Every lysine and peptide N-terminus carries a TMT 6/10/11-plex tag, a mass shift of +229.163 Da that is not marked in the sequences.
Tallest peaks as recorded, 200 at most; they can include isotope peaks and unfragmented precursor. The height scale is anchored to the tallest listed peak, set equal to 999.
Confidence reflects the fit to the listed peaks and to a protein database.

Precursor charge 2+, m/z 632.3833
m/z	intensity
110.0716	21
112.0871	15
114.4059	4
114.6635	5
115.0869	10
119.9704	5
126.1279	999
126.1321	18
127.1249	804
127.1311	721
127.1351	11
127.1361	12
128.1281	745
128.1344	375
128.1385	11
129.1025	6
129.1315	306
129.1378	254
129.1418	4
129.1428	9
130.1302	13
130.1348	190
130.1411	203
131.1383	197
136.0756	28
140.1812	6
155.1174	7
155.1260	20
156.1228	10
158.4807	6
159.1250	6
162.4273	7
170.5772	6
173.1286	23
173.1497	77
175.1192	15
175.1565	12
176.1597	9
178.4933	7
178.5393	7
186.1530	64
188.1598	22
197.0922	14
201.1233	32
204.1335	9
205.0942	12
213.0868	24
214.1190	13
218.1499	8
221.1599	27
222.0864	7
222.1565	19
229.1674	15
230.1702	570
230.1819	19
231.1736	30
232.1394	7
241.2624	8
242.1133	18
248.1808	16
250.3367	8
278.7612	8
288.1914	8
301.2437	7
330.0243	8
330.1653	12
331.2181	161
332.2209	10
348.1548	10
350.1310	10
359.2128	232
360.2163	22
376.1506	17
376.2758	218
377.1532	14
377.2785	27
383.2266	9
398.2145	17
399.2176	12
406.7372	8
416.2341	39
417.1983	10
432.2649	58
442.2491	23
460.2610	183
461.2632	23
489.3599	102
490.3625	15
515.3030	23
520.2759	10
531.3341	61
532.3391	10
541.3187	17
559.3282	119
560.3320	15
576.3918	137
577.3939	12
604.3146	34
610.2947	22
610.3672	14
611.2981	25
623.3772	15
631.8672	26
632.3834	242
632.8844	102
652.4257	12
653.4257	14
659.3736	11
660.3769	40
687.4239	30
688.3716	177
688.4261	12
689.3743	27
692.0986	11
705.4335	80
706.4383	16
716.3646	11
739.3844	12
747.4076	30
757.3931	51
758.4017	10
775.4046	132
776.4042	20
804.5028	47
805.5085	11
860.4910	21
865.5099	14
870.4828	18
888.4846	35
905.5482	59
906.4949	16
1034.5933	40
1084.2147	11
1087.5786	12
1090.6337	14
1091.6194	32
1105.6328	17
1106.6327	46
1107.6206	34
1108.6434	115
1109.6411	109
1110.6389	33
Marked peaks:
mz,ion
126.13,tag reporter
126.13,tag reporter
127.12,tag reporter
127.13,tag reporter
127.14,tag reporter
127.14,tag reporter
128.13,tag reporter
128.13,tag reporter
128.14,tag reporter
129.13,tag reporter
129.14,tag reporter
129.14,tag reporter
129.14,tag reporter
130.13,tag reporter
130.13,tag reporter
130.14,tag reporter
131.14,tag reporter
173.13,internal-TV-CO
201.12,internal-TV
230.17,intact tag
231.17,intact tag M+1
330.17,internal-TVE
331.22,a(1)
332.22,a(1) M+1
359.21,b(1)
360.22,b(1) M+1
376.28,y(1)
377.28,y(1) M+1
417.20,internal-TVES
432.26,a(2)
442.25,b(2)-H2O
460.26,b(2)
461.26,b(2) M+1
489.36,y(2)
490.36,y(2) M+1
531.33,a(3)
532.34,a(3) M+1
541.32,b(3)-H2O
559.33,b(3)
560.33,b(3) M+1
576.39,y(3)
577.39,y(3) M+1
623.38,precursor-H2O++
632.38,precursor++
632.88,precursor++ M+1
660.38,a(4)
687.42,y(4)-H2O
688.37,b(4)
688.43,y(4)-H2O M+1
689.37,b(4) M+1
705.43,y(4)
706.44,y(4) M+1
747.41,a(5)
757.39,b(5)-H2O
758.40,b(5)-H2O M+1
775.40,b(5)
776.40,b(5) M+1
804.50,y(5)
805.51,y(5) M+1
860.49,a(6)
870.48,b(6)-H2O
888.48,b(6)
905.55,y(6)
Putative IDs:
  ETVESLK (confidence 0.98)
Calculated monoisotopic mass: 1262.7488 Da
Intensity explained: 85%
Backbone bonds with an ion: 6 of 6
Order not fixed by the main ion series: none

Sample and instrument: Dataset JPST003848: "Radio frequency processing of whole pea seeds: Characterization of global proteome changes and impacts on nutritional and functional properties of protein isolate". Sample species: Lathyrus oleraceus subsp. oleraceus. Yellow pea seeds were treated with radio frequency processing and the protein isolate was analysed by TMT-labelled global proteomics. Runs are fractions of two TMT plexes; the mixed conditions are labelled within each run. Experimental condition: material: seed protein isolate. The proteins underwent trypsin digestion. Fragmentation by HCD; spectra measured on Q Exactive.